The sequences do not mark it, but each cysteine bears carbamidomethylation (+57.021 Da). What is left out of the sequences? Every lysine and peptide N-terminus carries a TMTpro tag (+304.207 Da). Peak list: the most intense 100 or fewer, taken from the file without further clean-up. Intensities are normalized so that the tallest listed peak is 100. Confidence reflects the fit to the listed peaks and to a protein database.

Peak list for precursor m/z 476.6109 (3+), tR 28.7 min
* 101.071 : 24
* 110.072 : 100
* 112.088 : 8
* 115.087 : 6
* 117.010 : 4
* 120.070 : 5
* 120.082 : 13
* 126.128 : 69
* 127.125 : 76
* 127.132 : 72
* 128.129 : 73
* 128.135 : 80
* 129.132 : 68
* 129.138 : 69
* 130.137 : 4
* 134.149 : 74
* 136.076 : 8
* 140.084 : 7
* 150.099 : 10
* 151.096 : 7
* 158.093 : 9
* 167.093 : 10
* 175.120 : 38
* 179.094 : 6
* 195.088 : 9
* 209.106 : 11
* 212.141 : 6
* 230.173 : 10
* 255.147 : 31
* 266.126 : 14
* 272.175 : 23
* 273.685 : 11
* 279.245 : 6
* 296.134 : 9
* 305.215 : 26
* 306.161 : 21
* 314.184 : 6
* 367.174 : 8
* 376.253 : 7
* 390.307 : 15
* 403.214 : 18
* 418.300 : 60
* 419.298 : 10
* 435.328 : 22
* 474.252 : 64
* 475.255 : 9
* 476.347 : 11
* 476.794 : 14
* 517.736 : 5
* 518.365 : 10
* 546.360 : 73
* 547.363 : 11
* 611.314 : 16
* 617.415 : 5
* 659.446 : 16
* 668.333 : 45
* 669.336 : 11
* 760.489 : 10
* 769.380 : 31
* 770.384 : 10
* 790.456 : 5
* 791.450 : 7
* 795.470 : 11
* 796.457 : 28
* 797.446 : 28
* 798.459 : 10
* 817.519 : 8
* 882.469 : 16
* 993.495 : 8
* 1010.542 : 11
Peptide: LQLTGHAMPR
Confidence: high, 99%
Other possibilities: nothing close
Calculated monoisotopic mass: 1426.8039 Da; Bond coverage: 9 of 9; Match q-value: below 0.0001; Order not fixed by the main ion series: none
Fragment ions: imm Q at 101.071 | imm H at 110.072 | imm R-NH3 at 112.088 | reporter ion at 126.128 | reporter ion at 127.125 | reporter ion at 127.132 | reporter ion at 128.129 | reporter ion at 128.135 | reporter ion at 129.132 | reporter ion at 129.138 | reporter ion at 130.137 | reporter ion at 134.149 | y1-NH3 at 158.093 | int. GH-CO at 167.093 | y1 at 175.120 | int. GH at 195.088 | int. HA at 209.106 | y2-NH3 at 255.147 | int. GHA at 266.126 | y2 at 272.175 | tag ion at 305.215 | y5++ at 306.161 | int. TGHA at 367.174 | a1 at 390.307 | y3 at 403.214 | b1 at 418.300 | y4 at 474.252 | y4 iso1 at 475.255 | a2 at 518.365 | b2 at 546.360 | b2 iso1 at 547.363 | y5 at 611.314 | b3 at 659.446 | y6 at 668.333 | y6 iso1 at 669.336 | b4 at 760.489 | y7 at 769.380 | y7 iso1 at 770.384 | b5 at 817.519 | y8 at 882.469 | y9-NH3 at 993.495

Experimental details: Origin (species): Mus musculus. Sample conditions: material: medial prefrontal cortex. Protease used: trypsin. Spectra from Orbitrap Fusion Lumos.